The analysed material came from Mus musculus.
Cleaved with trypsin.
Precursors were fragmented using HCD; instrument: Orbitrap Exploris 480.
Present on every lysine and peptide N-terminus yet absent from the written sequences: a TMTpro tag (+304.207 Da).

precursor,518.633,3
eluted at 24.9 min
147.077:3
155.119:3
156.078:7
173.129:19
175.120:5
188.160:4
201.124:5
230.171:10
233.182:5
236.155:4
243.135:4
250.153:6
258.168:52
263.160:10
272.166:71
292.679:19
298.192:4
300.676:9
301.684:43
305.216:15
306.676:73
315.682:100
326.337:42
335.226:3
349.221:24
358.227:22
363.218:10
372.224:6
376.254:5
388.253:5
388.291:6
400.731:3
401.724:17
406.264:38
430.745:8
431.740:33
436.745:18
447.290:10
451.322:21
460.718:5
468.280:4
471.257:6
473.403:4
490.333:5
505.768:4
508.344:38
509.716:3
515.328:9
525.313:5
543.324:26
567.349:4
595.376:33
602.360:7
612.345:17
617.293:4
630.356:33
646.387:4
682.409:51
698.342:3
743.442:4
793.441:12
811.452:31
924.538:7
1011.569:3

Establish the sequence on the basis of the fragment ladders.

Precursor m/z = 518.633, charge = 3+, neutral mass = 1552.877 Da.

Beginning at water plus a proton (19.018), read the y ions from the C-terminus:
y1 451.322: +432.304 = K(+304.21)
y2 508.344: +57.022 = G
y3 595.376: +87.032 = S
y4 682.409: +87.033 = S
y5 811.452: +129.043 = E
y6 924.538: +113.086 = L/I
y7 1011.569: +87.031 = S
What is left from the last y ion to MH+: 542.32 = a gap that could be H + T, after taking off the terminal +304.21

b series, N-terminal residue first, counted from a proton (1.007):
b1 406.264: +405.257 = T with the terminal +304.21
b2 543.324: +137.060 = H
b3 630.356: +87.032 = S
b4 743.442: +113.086 = L/I

Matched peptide: THSIESSGK. Calculated mass: 1552.871 Da. These steps cannot tell L from I.

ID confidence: 99%
Assignments:
* 315.682 = b3++
* 306.676 = b3-H2O++
* 272.166 = b2++
* 682.409 = y4
* 406.264 = b1
* 508.344 = y2
* 595.376 = y3
* 630.356 = b3
* 811.452 = y5
* 543.324 = b2
* 451.322 = y1
* 173.129 = internal SI-CO
* 436.745 = b5++
* 612.345 = b3-H2O
* 305.216 = cleaved tag
* 793.441 = y5-H2O
* 363.218 = b4-H2O++
* 263.160 = b2-H2O++
* 515.328 = a2
* 602.360 = a3
* 924.538 = y6
* 372.224 = b4++
* 471.257 = b6-H2O++
* 201.124 = internal SI
* 490.333 = y2-H2O
* 525.313 = b2-H2O
* 243.135 = internal IE
* 743.442 = b4
* 298.192 = y3++
* 1011.569 = y7